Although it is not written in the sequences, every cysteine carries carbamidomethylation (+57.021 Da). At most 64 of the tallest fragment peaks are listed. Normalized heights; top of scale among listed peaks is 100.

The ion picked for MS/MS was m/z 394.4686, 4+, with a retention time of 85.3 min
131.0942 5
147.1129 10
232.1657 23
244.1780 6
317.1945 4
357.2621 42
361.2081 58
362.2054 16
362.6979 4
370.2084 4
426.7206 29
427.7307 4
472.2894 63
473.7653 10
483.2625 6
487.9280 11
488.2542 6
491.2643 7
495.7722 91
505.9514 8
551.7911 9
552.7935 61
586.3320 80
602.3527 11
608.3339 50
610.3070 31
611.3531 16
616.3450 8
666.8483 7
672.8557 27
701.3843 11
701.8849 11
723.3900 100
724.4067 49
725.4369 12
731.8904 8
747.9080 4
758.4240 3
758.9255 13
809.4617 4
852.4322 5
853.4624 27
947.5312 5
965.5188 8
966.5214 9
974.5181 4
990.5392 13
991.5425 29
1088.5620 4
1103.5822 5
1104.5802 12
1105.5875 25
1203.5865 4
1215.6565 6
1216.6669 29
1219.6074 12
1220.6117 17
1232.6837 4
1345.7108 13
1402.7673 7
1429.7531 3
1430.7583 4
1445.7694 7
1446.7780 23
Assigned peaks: [(131.0942, "z1"), (147.1129, "y1"), (232.1657, "c2"), (244.1780, "z2"), (357.2621, "z3"), (361.2081, "c3"), (426.7206, "z7++"), (472.2894, "z4"), (483.2625, "z8++"), (495.7722, "c8++"), (551.7911, "z9++"), (552.7935, "c9++"), (586.3320, "z5"), (602.3527, "y5"), (608.3339, "z10++"), (610.3070, "c10++"), (611.3531, "c5"), (666.8483, "c11++"), (672.8557, "z11++"), (723.3900, "z6"), (852.4322, "z7"), (965.5188, "z8"), (966.5214, "z8+H"), (990.5392, "c8"), (1103.5822, "z9+H"), (1104.5802, "c9"), (1215.6565, "z10"), (1216.6669, "z10+H"), (1219.6074, "c10"), (1220.6117, "c10 13C"), (1345.7108, "z11+H"), (1445.7694, "c12")]
Plausible peptides:
#1 LTELHLEHNDLIK	near certain, 99%
PTMs: none
Elemental formula: C70H115N19O22
Calculated monoisotopic mass: 1573.8464 Da
Bonds covered: 11 of 12
Source protein: Leucine-rich repeat transmembrane neuronal protein 1 (Lrrtm1, Q8K377)
Neutral mass: 1573.845 Da
Residues whose order the peaks leave open: L1-T2

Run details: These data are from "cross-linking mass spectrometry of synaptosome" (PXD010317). Material from Mus musculus was analysed. Experimental condition: run type: fraction series; strain: C57BL/6; material: hippocampus; extract: synaptosome fraction; treatment: DSSO cross-linking; fraction: SCX fraction 19. The digesting enzyme was trypsin. Instrument: LTQ Orbitrap Elite (fragmentation by ETD).